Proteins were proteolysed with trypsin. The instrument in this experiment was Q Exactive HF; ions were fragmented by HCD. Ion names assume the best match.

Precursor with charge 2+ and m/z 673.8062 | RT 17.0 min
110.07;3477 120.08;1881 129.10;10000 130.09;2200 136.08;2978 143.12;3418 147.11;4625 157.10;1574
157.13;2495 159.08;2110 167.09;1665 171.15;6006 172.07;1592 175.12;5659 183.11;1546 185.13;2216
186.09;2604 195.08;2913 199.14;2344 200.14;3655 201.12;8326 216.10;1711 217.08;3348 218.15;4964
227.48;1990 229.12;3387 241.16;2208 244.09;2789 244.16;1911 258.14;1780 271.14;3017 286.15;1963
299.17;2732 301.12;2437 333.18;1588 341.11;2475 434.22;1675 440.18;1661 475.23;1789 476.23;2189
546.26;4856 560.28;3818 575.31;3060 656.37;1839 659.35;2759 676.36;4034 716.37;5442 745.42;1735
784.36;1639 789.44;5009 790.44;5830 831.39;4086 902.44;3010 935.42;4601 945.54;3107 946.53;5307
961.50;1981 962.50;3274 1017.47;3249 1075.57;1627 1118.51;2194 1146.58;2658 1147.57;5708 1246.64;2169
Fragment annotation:
175.12  y1 +R
475.23  y4 +GNE
546.26  y5 +A
659.35  y6 +I
716.37  y7 +G
831.39  y8 +N[Deamidated]
902.44  y9 +A
1017.47  y10 +D
1118.51  y11 +T
229.12  b2 +DL
286.15  y2-H2O
201.12  a2
244.09  int(AN[Deamidated]G)
299.17  int(GIAG)
301.12  int(GNE)
ID: DLTDAN[Deamidated]GIAGNER [90%]
Mods: deamidation on N6; Formula: C53H87N17O24; Monoisotopic mass: 1345.6110 Da; Error: -9.8 ppm; Backbone bonds with an ion: 9 of 12; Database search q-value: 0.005